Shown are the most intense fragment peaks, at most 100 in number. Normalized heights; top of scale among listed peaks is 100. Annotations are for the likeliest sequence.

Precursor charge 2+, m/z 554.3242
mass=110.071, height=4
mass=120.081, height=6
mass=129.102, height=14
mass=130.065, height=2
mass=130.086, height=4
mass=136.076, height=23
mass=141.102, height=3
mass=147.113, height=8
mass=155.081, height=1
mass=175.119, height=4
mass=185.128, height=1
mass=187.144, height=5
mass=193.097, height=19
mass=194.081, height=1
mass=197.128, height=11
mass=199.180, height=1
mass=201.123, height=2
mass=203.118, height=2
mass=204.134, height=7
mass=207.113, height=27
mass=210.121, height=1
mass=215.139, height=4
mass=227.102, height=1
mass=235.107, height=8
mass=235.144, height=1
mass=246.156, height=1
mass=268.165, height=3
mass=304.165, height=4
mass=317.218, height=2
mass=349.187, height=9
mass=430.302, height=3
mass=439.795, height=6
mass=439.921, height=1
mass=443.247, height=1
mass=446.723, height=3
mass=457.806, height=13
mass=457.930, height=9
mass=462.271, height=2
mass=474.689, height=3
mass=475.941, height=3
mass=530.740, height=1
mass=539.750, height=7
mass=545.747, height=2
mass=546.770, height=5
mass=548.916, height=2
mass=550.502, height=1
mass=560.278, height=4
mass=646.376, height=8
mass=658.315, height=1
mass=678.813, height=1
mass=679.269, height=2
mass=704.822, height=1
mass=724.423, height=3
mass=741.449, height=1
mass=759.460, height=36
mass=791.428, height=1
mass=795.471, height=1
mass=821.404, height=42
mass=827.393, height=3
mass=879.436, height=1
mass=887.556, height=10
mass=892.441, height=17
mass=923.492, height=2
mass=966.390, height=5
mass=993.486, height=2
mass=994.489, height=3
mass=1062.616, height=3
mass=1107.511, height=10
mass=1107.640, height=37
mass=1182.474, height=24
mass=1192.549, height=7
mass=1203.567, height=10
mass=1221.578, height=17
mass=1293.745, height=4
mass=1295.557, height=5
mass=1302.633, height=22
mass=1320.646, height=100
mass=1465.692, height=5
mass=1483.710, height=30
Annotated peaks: y1 +K = 147.113 | y2 +G = 204.134 | y3 +I = 317.218 | y4 +I = 430.302 | y6 +TD = 646.376 | y7 +I = 759.460 | y8 +K = 887.556 | b2 +(+57.02)-YK = 349.187 | b3 +I = 462.271 | b6 +TDI = 791.428 | y1-H2O = 129.102 | y1-NH3 = 130.086 | y7-H2O = 741.449 | a1 = 193.097 | precursor = 1107.640 | ITDI internal = 443.247 | Imm-Y = 136.076
Call: (+57.02)-YKITDIIGK
Probability: 0.75
Alternative assignments: other, 0.25
Precursor neutral mass: 1106.634 Da

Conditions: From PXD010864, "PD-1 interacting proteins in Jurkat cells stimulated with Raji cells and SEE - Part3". Organism: Homo sapiens. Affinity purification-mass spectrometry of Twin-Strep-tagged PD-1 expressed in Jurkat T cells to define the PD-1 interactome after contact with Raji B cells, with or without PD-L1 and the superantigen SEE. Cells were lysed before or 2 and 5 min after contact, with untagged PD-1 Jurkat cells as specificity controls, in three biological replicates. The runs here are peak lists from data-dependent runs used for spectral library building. Experimental condition: strain: Jurkat T cells with Raji B cells; material: cell lysate; extract: Strep-Tactin affinity purification of PD-1 complexes. Proteins were proteolysed with trypsin. The mass spectrometer was Orbitrap Fusion Lumos. Note that fragments of known charge are reported as if singly charged.